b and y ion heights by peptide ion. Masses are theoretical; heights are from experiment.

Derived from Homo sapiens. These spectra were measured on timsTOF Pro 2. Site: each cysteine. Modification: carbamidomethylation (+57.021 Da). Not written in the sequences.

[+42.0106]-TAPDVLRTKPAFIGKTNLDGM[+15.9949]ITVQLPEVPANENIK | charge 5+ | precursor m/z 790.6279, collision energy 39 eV
- 448.745 | 10000 <b(8)++>;
- 670.372 | 1818 <b(12)++>;
- 676.364 | 1666 <y(12)++>;
- 776.422 | 1970 <y(14)++>;
- 795.436 | 6514 <b(7)>;
- 896.484 | 6514 <b(8)>;
- 992.506 | 1515 <y(18)++>;
- 1220.641 | 6211 <y(22)++>;
- 1414.747 | 5151 <y(26)++>

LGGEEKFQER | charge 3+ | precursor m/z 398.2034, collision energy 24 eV
- 304.162 | 10000 <y(2)>;
- 432.220 | 8291 <y(3)>;
- 511.749 | 3027 <y(8)++>;
- 540.259 | 3948 <y(9)++>;
- 579.289 | 2896 <y(4)>;
- 707.383 | 1316 <y(5)>;
- 836.426 | 6055 <y(6)>

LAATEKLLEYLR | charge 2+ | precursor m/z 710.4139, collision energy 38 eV
- 288.203 | 7856 <y(2)>;
- 451.266 | 6855 <y(3)>;
- 580.309 | 1428 <y(4)>;
- 614.351 | 6572 <b(6)>;
- 693.393 | 4714 <y(5)>;
- 727.435 | 10000 <b(7)>;
- 806.477 | 5859 <y(6)>;
- 934.572 | 6855 <y(7)>;
- 969.562 | 1428 <b(9)>;
- 1063.615 | 5859 <y(8)>;
- 1164.662 | 5288 <y(9)>;
- 1235.699 | 6572 <y(10)>

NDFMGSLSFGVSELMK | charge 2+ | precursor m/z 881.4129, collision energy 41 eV
- 230.077 | 1692 <b(2)>;
- 278.153 | 1846 <y(2)>;
- 377.146 | 10000 <b(3)>;
- 391.237 | 2051 <y(3)>;
- 508.186 | 1743 <b(4)>;
- 520.280 | 1948 <y(4)>;
- 565.208 | 4512 <b(5)>;
- 607.312 | 3384 <y(5)>;
- 652.240 | 2769 <b(6)>;
- 706.380 | 2102 <y(6)>;
- 763.402 | 3845 <y(7)>;
- 765.324 | 2205 <b(7)>;
- 852.356 | 1692 <b(8)>;
- 910.470 | 564 <y(8)>;
- 997.502 | 1179 <y(9)>;
- 999.424 | 564 <b(9)>;
- 1110.586 | 1282 <y(10)>;
- 1197.618 | 2615 <y(11)>;
- 1254.640 | 3486 <y(12)>;
- 1385.680 | 1897 <y(13)>;
- 1532.749 | 1436 <y(14)>

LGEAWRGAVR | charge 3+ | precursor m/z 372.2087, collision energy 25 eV
- 274.187 | 1338 <y(2)>;
- 279.677 | 1338 <y(5)++>;
- 345.224 | 930 <y(3)>;
- 372.717 | 1934 <y(6)++>;
- 402.246 | 1561 <y(4)>;
- 408.235 | 2045 <y(7)++>;
- 472.757 | 2490 <y(8)++>;
- 501.267 | 10000 <y(9)++>;
- 770.394 | 1152 <b(7)>

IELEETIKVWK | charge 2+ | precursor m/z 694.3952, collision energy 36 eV
- 243.134 | 4546 <b(2)>;
- 356.218 | 4182 <b(3)>;
- 432.261 | 10000 <y(3)>;
- 485.261 | 8911 <b(4)>;
- 560.355 | 8911 <y(4)>;
- 673.440 | 7090 <y(5)>;
- 715.351 | 7090 <b(6)>;
- 774.487 | 7090 <y(6)>;
- 828.435 | 3818 <b(7)>;
- 903.530 | 6729 <y(7)>;
- 1032.572 | 9453 <y(8)>;
- 1055.598 | 10000 <b(9)>;
- 1145.656 | 4910 <y(9)>;
- 1241.678 | 5093 <b(10)>;
- 1274.699 | 2000 <y(10)>

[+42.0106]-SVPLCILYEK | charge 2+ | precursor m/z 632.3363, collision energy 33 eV
- 276.155 | 3816 <y(2)>;
- 439.219 | 9209 <y(3)>;
- 552.303 | 6577 <y(4)>;
- 665.387 | 3552 <y(5)>;
- 825.417 | 10000 <y(6)>;
- 938.502 | 5527 <y(7)>;
- 1035.554 | 9077 <y(8)>;
- 1134.623 | 9868 <y(9)>